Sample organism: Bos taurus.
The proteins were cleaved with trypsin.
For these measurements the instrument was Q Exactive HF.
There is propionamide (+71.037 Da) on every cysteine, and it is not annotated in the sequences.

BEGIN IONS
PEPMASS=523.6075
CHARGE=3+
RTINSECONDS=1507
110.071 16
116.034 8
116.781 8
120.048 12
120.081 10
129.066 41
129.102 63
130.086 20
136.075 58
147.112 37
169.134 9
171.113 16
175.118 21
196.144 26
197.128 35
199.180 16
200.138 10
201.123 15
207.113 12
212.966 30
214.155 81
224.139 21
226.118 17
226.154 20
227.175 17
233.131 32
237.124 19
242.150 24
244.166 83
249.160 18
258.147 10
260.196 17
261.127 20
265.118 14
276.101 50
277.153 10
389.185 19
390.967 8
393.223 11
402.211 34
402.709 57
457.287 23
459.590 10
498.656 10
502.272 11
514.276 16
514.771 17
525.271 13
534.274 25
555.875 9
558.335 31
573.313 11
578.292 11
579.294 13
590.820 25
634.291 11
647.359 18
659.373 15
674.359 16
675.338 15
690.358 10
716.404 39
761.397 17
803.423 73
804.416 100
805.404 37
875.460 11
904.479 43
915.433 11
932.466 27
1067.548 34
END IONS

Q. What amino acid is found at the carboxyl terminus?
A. Lysine (K)

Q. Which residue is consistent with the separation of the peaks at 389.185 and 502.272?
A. The gap is 113.087, which matches leucine or isoleucine (L/I), residue mass 113.084.

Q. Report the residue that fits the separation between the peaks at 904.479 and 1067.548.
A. A residue mass of 163.063, that of tyrosine (Y), matches the observed gap of 163.069.

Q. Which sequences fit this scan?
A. {"GAM[+15.9949]IIYTSGTTGRPK": "99%"}

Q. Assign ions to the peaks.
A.
b2: 129.066
y1-18: 129.102
y1-17: 130.086
imm Y: 136.075
y1: 147.112
y2-18: 226.154
y2: 244.166
b3: 276.101
b4: 389.185
y4: 457.287
b5: 502.272
y10-18^2: 525.271
y10^2: 534.274
y5: 558.335
y11^2: 590.820
y12^2: 647.359
y7: 716.404
y9: 904.479
y10: 1067.548

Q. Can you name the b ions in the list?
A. b2, b3, b4 and b5.